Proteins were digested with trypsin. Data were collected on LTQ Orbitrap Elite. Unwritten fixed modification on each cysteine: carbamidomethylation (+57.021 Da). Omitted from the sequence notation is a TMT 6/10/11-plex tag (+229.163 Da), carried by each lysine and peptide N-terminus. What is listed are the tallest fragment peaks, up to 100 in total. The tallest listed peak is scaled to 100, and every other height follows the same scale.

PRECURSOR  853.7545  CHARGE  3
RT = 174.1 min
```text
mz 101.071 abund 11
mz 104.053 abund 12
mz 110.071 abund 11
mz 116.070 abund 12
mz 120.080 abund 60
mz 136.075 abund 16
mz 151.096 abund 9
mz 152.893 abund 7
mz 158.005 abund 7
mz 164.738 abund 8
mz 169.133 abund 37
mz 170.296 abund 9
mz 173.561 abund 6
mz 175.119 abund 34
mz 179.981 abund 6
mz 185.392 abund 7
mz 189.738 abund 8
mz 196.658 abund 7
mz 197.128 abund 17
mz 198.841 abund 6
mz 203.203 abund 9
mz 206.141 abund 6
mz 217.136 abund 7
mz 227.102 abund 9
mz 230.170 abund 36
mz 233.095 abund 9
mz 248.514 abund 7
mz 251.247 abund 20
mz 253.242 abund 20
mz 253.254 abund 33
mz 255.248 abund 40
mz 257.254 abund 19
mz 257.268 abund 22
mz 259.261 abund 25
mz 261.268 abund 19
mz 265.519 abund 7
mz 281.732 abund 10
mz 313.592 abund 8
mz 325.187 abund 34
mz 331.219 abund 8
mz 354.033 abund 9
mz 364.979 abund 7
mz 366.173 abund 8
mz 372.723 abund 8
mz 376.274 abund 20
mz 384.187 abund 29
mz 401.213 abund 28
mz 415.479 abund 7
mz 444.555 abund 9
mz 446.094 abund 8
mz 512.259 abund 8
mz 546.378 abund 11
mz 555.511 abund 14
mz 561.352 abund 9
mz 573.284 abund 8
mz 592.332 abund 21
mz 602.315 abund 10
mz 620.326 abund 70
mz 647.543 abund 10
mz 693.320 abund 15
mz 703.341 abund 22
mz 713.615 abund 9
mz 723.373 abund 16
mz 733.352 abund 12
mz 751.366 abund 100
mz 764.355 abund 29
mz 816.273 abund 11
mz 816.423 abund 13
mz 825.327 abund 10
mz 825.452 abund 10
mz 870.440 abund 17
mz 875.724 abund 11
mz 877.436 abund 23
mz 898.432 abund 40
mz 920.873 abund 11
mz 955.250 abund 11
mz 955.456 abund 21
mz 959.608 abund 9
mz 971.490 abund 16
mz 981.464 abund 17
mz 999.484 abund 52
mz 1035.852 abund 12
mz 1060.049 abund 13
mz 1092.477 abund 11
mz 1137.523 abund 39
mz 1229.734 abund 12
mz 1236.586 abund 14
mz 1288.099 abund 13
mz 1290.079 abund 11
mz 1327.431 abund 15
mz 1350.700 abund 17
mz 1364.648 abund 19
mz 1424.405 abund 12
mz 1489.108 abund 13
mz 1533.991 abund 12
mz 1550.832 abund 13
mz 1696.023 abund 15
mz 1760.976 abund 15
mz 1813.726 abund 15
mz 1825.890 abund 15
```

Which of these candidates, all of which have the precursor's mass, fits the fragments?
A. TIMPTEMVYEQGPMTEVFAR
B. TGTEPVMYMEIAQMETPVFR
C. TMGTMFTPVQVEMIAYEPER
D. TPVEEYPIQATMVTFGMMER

The answer is C.

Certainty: 99%
Fragment matches:
101.07 → immonium Q
104.05 → immonium M
120.08 → immonium F
136.08 → immonium Y
175.12 → y1
230.17 → whole tag
325.19 → internal PVQ
331.22 → b1
384.19 → y3-NH3
401.21 → y3
592.33 → a4
602.32 → b4-H2O
620.33 → b4
693.32 → y5
723.37 → a5
733.35 → b5-H2O
751.37 → b5
764.36 → y6
870.44 → a6
877.44 → y7
898.43 → b6
971.49 → a7
981.46 → b7-H2O
999.48 → b7
1137.52 → y9
1236.59 → y10
1364.65 → y11